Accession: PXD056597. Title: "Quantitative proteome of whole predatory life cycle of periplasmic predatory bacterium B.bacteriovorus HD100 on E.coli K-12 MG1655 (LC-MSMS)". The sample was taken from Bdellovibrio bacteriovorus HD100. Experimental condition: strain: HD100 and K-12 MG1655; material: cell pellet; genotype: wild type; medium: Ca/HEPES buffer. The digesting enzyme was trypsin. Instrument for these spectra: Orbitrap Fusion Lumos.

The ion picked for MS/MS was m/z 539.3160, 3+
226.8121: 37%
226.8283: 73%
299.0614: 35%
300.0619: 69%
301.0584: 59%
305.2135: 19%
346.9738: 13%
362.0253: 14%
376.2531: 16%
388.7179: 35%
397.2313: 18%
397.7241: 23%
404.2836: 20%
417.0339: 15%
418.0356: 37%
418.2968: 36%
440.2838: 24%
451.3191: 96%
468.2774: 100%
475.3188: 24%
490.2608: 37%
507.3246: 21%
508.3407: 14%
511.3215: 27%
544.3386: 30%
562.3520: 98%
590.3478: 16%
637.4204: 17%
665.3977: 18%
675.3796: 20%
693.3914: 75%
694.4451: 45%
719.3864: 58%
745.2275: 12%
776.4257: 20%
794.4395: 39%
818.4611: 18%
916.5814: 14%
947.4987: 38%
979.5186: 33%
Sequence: [TMTpro]-LGSMTQGVSK[TMTpro]
Probability correct: 99%
Modified residues: a TMTpro tag on the N-terminus and a TMTpro tag on K10 | Molecular formula: C57[13C]14H124N14[15N]4O21S | Monoisotopic mass: 1614.9260 Da | Precursor mass error: +0.1 ppm | Share of listed intensity explained: 40% | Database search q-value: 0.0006 | Observed mass: 1614.926 Da | Order not shown by the fragments: V8-S9
Assigned peaks:
| m/z | ion |
|---|---|
| 305.21 | tag ion |
| 418.30 | b1 |
| 451.32 | y1 |
| 475.32 | b2 |
| 544.34 | b3-H2O |
| 562.35 | b3 |
| 637.42 | y3 |
| 665.40 | a4 |
| 675.38 | b4-H2O |
| 693.39 | b4 |
| 694.45 | y4 |
| 776.43 | b5-H2O |
| 794.44 | b5 |
| 979.52 | b7 |